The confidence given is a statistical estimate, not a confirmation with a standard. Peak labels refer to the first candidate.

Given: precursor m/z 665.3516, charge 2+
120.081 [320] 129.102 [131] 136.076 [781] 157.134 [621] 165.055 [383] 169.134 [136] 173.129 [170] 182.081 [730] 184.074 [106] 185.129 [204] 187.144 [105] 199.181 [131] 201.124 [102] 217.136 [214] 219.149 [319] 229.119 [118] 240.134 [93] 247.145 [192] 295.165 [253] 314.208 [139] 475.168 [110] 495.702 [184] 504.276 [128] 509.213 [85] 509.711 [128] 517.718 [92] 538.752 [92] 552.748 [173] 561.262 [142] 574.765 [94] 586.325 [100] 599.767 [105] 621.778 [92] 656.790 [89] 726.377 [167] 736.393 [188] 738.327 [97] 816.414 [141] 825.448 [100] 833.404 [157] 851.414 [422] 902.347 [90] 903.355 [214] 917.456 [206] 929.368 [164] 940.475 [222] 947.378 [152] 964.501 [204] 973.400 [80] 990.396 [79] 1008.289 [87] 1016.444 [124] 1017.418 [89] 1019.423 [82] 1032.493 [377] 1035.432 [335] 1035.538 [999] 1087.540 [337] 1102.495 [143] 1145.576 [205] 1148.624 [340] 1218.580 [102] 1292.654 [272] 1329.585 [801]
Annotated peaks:
  182.081 y1
  295.165 y2
  586.325 y4
  816.414 y6
  917.456 y7
  1032.493 y8
  1145.576 y9
  185.129 b2
  1035.538 b9
  1148.624 b10
  157.134 a2
  136.076 Imm-Y
Suggested sequence: ALLDTTEKYLY (confidence 0.99)
Formula: C62H96N12O20
Monoisotopic mass: 1328.6864 Da
Precursor mass error: +1.7 ppm
Matched intensity: 36%
Bonds covered: 7 of 10
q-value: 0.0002
Protein match: Zinc finger protein 561 (ZNF561, Q8N587)
Position in protein: 56-66
Species: Homo sapiens

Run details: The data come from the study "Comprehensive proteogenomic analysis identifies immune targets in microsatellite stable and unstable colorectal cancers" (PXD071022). The sample was sourced from Homo sapiens. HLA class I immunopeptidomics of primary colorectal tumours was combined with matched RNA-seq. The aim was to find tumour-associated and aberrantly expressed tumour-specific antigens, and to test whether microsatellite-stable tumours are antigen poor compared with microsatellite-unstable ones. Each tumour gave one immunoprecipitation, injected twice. Sample conditions: material: primary tumor tissue (colon); clinical group: colorectal adenocarcinoma; extract: HLA class I peptides (W6/32 immunoprecipitation). The samples were not digested with a protease. Note that the instrument was Orbitrap Ascend.